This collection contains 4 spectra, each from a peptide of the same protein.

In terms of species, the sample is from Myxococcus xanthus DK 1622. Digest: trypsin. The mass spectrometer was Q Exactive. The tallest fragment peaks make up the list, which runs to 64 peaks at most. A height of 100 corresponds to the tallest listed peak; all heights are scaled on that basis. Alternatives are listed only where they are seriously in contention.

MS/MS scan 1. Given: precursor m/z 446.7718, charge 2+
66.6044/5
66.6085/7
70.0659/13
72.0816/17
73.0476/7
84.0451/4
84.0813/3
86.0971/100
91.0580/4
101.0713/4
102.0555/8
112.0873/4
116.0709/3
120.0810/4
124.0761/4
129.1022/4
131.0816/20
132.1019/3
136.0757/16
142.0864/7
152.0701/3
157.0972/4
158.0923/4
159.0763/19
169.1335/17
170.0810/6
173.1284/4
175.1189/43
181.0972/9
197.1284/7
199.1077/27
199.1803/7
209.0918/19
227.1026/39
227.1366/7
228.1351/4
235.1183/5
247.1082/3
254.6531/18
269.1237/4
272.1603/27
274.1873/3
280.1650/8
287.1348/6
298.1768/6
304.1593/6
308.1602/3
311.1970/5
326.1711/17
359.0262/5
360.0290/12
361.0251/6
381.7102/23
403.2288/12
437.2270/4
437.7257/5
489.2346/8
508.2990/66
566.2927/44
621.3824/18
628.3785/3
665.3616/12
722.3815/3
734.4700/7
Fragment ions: immonium L/I at 86.0971 | y4 at 508.2990 | y1 at 175.1189 | b3 at 272.1603 | a2 at 131.0816 | b2 at 159.0763 | y5 at 621.3824 | y4 2+ at 254.6531 | immonium V at 72.0816 | immonium P at 70.0659 | y6 at 734.4700 | int. PH at 235.1183 | y5 2+ at 311.1970 | immonium R-NH3 at 112.0873 | y1-NH3 at 158.0923 | y2 at 274.1873
Best hit: SAILPHVR - very strong

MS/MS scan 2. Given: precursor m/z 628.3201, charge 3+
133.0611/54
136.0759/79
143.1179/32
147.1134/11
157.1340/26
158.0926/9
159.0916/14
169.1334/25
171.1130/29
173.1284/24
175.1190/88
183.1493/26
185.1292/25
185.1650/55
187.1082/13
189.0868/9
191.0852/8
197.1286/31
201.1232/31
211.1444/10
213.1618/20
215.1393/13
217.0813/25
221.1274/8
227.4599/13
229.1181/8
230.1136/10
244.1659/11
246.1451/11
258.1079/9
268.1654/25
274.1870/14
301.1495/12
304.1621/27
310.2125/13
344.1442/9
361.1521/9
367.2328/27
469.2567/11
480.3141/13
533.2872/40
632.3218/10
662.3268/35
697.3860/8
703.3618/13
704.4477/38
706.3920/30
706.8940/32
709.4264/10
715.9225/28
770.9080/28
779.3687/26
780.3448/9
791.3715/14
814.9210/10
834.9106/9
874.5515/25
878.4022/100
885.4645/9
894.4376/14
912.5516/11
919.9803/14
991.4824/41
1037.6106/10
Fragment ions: y7 at 878.4022 | y1 at 175.1190 | y8 at 991.4824 | y4 at 533.2872 | y5 at 662.3268 | b3 at 304.1621 | b7 at 779.3687 | y2 at 274.1870 | y6 at 791.3715 | y1-NH3 at 158.0926
Best hit: VGFFEQAILSEEC(cam)VVR - very strong

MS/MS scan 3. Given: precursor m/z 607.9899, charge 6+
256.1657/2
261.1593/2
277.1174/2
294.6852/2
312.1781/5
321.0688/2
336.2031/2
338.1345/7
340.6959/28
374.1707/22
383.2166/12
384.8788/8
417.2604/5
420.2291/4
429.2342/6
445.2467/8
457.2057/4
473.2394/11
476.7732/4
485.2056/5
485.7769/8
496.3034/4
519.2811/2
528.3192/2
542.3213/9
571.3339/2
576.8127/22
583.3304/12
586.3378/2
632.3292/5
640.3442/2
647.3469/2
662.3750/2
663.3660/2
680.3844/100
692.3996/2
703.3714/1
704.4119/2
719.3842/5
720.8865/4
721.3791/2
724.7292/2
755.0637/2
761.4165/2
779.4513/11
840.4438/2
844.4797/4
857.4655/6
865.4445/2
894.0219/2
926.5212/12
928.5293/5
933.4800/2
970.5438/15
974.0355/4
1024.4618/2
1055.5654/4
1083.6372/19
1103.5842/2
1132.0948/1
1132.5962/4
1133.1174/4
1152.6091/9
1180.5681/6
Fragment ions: y6 at 680.3844 | y6 2+ at 340.6959 | y10 2+ at 576.8127 | int. PEF at 374.1707 | b10 at 1083.6372 | b9 at 970.5438 | y3 at 383.2166 | y8 at 926.5212 | y5 at 583.3304 | y7 at 779.4513 | int. PEFV at 473.2394 | y10 at 1152.6091 | b10 2+ at 542.3213 | y10 3+ at 384.8788 | b9 2+ at 485.7769 | b8 2+ at 429.2342 | b8 at 857.4655 | y13 2+ at 719.3842 | b3 at 417.2604 | y11-H2O 2+ at 632.3292 | y2 at 312.1781 | y9 at 1055.5654 | b9-H2O 2+ at 476.7732 | b15 2+ at 844.4797 | b20 2+ 13C at 1132.5962 | b8-H2O 2+ at 420.2291 | y4 at 496.3034 | b17 2+ at 974.0355 | b20 3+ at 755.0637 | b16 2+ at 894.0219 | int. PHKIEV at 704.4119 | b8-NH3 at 840.4438 | int. VGV at 256.1657 | y6-NH3 at 663.3660 | y6-H2O at 662.3750 | y9-H2O 2+ at 519.2811 | int. EF at 277.1174 | b5 at 571.3339 | b2 at 261.1593 | int. C(cam)C(cam) at 321.0688 | b19 2+ at 1103.5842 | b20 2+ at 1132.0948
Best hit: FLRPGQGTLIPHKIEVC(cam)C(cam)VGVEPEFVPSIAHR - very strong

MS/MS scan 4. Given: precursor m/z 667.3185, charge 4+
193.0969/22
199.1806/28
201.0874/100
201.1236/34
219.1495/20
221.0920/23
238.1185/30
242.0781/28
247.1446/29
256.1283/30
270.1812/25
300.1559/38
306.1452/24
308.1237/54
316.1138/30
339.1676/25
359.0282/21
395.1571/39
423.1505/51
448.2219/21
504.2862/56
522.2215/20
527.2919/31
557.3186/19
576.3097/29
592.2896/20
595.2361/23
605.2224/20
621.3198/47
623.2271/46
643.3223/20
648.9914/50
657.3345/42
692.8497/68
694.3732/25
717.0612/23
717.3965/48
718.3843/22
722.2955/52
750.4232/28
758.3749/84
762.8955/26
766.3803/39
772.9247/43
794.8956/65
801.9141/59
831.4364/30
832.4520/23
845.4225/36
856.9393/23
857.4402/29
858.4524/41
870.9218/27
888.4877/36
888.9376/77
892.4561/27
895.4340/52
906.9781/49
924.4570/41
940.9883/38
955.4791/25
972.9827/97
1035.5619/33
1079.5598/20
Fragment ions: b2 at 201.0874 | y17 2+ at 972.9827 | y5 at 758.3749 | y15 2+ at 888.9376 | y11 2+ at 692.8497 | y13 2+ at 794.8956 | int. SGY at 308.1237 | y6 at 895.4340 | b7 at 722.2955 | int. DSGY at 423.1505 | y17 3+ at 648.9914 | y4 at 621.3198 | b6 at 623.2271 | y10 2+ at 657.3345 | y16 2+ at 924.4570 | y12 2+ at 766.3803 | y17-CH4SO 2+ at 940.9883 | y14 2+ at 845.4225 | y6-CH4SO at 831.4364 | int. PAS-H2O at 238.1185 | b3 at 316.1138 | int. PAS at 256.1283 | y15-CH4SO 2+ 13C at 857.4402 | y16-CH4SO 2+ at 892.4561 | y13-CH4SO 2+ at 762.8955 | int. TGF at 306.1452 | y15-CH4SO 2+ at 856.9393 | int. GY at 221.0920 | a6 at 595.2361 | int. GY-CO at 193.0969 | y6 2+ at 448.2219 | b6-H2O at 605.2224 | y8 at 1079.5598 | y4-CH4SO at 557.3186
Best hit: AEDSGYVPASTGFASFALHHWM(ox)LR - very strong

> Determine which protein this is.
Protein arginine N-methyltransferase domain-containing protein (MXAN_4412, Q1D440).

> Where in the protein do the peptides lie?
AEDSGYVPASTGFASFALHHWMLR (117-140), SAILPHVR (150-157), FLRPGQGTLIPHKIEVCCVGVEPEFVPSIAHR (252-283), VGFFEQAILSEECVVR (327-342).

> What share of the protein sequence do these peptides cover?
The sequence coverage is 80 of 437 residues, equal to 18%.